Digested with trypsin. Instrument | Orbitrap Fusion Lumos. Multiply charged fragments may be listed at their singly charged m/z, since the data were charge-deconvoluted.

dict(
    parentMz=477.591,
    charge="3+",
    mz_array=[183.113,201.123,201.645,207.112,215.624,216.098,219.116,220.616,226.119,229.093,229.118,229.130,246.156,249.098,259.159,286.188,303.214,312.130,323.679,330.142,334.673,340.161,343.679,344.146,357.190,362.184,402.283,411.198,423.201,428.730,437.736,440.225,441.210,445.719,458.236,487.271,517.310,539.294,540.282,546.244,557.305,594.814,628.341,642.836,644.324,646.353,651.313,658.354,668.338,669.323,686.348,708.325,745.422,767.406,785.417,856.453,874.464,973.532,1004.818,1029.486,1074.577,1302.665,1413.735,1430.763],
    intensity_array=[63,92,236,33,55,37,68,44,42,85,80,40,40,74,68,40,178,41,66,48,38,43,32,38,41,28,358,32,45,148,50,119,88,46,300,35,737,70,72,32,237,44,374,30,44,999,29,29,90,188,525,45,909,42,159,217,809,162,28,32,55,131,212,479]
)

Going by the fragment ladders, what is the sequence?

With a charge of 3+, the precursor at m/z 477.591 amounts to 1429.751 Da as a neutral molecule.

y ladder, read from the C-terminal end, beginning with water plus a proton (19.018):
y2 303.214: +284.196 = possibly K + R (order not shown)
y3 402.283: +99.069 = V
y4 517.310: +115.027 = D
y5 646.353: +129.043 = E
y6 745.422: +99.069 = V
y7 874.464: +129.042 = E
y8 973.532: +99.068 = V
y9 1074.577: +101.045 = T
y11 1302.665: +228.088 = possibly M + P, or N + N (order not shown)
Subtracting the last y ion from MH+: 128.09 = K

b ladder as read from the N-terminus, with a proton (1.007) as the base:
b ion 357.190: +356.183 = a gap (residues unknown)
b ion 458.236: +101.046 = T
b ion 557.305: +99.069 = V
b ion 686.348: +129.043 = E
b ion 785.417: +99.069 = V
b ion 1029.486: +244.069 = possibly D + E, or M(+15.99) + P (order not shown)
From the last b ion to the whole peptide (MH+ - H2O): 383.26 = a gap (residues unknown)

What the steps support is K<gap 228.088>TVEVEDV<gap 284.196>; they leave the rest open.

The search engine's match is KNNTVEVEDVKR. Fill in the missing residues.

228.088 = NN (calculated 228.086)
284.196 = KR (calculated 284.196)
Whole peptide: calculated 1429.753 Da, measured 1429.751.

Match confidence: firm, 99%
Annotation: internal TV-H2O (183.113) | internal TV (201.123) | y3(2+) (201.645) | internal NT (216.098) | b4-H2O(2+) (220.616) | b2-NH3 (226.119) | internal NN (229.093) | internal VE (229.118) | y4(2+) (259.159) | y2-NH3 (286.188) | y2 (303.214) | internal NNT-H2O (312.130) | y5(2+) (323.679) | internal NNT (330.142) | b6-H2O(2+) (334.673) | b3-NH3 (340.161) | b6(2+) (343.679) | internal VED (344.146) | b3 (357.190) | y3 (402.283) | y7-H2O(2+) (428.730) | y7(2+) (437.736) | b4-H2O (440.225) | b4-NH3 (441.210) | b4 (458.236) | y8(2+) (487.271) | y4 (517.310) | b5-H2O (539.294) | b5-NH3 (540.282) | b5 (557.305) | y10(2+) (594.814) | y5-H2O (628.341) | y11-H2O(2+) (642.836) | y5 (646.353) | a6 (658.354) | b6-H2O (668.338) | b6-NH3 (669.323) | b6 (686.348) | y6 (745.422) | b7-H2O (767.406) | b7 (785.417) | y7-H2O (856.453) | y7 (874.464) | y8 (973.532) | b9 (1029.486) | y9 (1074.577) | y11 (1302.665) | precursor (1430.763)